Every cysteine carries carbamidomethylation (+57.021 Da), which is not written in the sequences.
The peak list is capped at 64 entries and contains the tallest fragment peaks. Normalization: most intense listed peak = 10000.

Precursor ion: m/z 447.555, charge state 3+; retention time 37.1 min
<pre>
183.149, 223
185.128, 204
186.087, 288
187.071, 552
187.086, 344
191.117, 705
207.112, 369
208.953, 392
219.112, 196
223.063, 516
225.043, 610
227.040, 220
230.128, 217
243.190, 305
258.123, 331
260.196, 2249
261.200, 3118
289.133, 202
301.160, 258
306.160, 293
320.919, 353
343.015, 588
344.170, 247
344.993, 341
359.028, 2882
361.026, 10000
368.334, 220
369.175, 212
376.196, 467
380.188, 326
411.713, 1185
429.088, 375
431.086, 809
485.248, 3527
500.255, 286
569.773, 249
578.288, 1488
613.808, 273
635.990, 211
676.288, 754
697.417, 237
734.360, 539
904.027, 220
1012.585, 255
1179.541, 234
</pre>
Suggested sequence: GGAWFASFGRER [0.90]
Modifications: none | Formula: C61H85N19O16 | Calculated monoisotopic mass: 1339.6422 Da | Matched intensity: 22% | Bond coverage: 5 of 11 | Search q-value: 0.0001 | Taxon: Chaetomium thermophilum | Neutral mass: 1339.643 Da | Stretches of unproven order: S7-R12
Fragment annotation:
376.196	y(6)++
411.713	y(7)++
485.248	y(8)++
578.288	y(9)++
613.808	y(10)++
186.087	b(3)
500.255	y(4)-NH3
734.360	y(6)-NH3
569.773	y(9)-NH3++

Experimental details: The material is from Thermochaetoides thermophila. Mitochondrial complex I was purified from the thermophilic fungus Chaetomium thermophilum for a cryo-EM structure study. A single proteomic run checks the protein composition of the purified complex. Sample details: material: purified mitochondrial complex I. The protease here was trypsin. Instrument = Orbitrap Fusion Lumos; fragmentation = HCD.